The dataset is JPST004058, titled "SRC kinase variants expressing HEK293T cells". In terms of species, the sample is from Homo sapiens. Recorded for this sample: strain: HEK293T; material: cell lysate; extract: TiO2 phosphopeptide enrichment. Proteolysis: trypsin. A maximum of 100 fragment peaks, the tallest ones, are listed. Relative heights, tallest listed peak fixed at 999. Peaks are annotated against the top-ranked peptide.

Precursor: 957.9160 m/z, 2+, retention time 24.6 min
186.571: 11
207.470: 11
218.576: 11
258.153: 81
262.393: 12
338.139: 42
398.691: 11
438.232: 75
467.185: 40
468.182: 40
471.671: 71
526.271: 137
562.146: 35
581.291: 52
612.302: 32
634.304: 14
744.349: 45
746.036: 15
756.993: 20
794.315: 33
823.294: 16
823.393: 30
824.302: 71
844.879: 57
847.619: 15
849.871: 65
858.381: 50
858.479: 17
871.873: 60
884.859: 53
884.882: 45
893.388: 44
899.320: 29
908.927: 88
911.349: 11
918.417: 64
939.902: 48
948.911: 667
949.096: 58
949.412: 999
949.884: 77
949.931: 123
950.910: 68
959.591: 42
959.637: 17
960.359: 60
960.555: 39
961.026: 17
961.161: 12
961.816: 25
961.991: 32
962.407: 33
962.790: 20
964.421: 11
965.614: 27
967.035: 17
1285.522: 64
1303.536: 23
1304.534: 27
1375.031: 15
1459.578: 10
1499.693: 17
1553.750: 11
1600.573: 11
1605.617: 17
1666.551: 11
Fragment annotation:
m/z 438.232: y3 +YQK
m/z 612.302: y5 +SS
m/z 893.388: y14(2+)
m/z 467.185: b4
m/z 823.294: b6 +LY[Phospho]
m/z 960.359: b7 +H
m/z 1303.536: b10 +TLE
m/z 884.859: b14(2+)
m/z 884.882: y14-NH3(2+)
m/z 471.671: b7-H2O(2+)
m/z 1285.522: b10-H2O
m/z 1459.578: b12-H2O
m/z 908.927: p-H3PO4(2+)
m/z 948.911: p-H2O(2+)
m/z 949.412: p-NH3(2+)
m/z 1304.534: b10 M+1
Peptide: EAEHLY[Phospho]HTLESSYQK (99%)
Error: -1.2 ppm
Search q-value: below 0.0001
From protein: CLIP-associating protein 1 (CLASP1, Q7Z460)
Position in protein: 520-534
Species: Homo sapiens